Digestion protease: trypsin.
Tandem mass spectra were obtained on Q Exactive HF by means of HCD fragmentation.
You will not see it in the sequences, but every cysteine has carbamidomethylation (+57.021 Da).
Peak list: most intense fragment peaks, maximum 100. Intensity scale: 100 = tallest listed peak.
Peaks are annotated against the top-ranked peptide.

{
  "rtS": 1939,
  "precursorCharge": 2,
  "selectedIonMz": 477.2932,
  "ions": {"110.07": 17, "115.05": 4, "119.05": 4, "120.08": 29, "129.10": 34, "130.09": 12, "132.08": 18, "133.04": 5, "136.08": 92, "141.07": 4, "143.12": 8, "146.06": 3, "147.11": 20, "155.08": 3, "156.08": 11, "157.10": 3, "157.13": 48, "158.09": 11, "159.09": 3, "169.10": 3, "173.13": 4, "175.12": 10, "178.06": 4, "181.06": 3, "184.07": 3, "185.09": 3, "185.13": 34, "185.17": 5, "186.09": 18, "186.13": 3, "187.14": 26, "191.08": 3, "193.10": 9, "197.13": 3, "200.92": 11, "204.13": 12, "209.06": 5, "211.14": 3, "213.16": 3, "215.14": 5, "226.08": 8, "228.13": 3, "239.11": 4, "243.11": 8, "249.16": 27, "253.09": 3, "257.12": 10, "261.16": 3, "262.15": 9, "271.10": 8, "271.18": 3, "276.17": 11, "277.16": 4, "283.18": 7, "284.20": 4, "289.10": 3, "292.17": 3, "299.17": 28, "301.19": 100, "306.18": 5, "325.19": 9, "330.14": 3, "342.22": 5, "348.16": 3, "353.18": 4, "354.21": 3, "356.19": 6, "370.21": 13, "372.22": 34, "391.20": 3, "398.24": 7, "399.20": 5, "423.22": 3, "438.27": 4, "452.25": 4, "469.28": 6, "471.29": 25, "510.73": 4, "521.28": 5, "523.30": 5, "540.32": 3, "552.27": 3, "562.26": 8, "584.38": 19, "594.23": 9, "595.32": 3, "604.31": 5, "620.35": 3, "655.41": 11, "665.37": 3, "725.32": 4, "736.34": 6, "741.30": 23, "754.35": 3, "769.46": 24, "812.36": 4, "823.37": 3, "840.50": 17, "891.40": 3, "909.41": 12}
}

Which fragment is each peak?
147.11	y1
204.13	y2
301.19	y3
372.22	y4
471.29	y5
584.38	y6
655.41	y7
769.46	y8
840.50	y9
185.13	b2
299.17	b3
370.21	b4
129.10	y1-H2O
130.09	y1-NH3
283.18	y3-H2O
354.21	y4-H2O
353.18	b4-NH3
157.13	a2
271.18	a3
342.22	a4
257.12	internal ANA
284.20	internal AIV
325.19	internal VAPG
398.24	internal NAIV

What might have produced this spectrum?
IANAIVAPGK (prob. 0.99)

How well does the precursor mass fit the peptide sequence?
The calculated m/z is 477.2926, so the error is +1.3 ppm.

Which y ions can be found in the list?
y1, y2, y3, y4, y5, y6, y7, y8 and y9.

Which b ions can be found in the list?
b2, b3 and b4.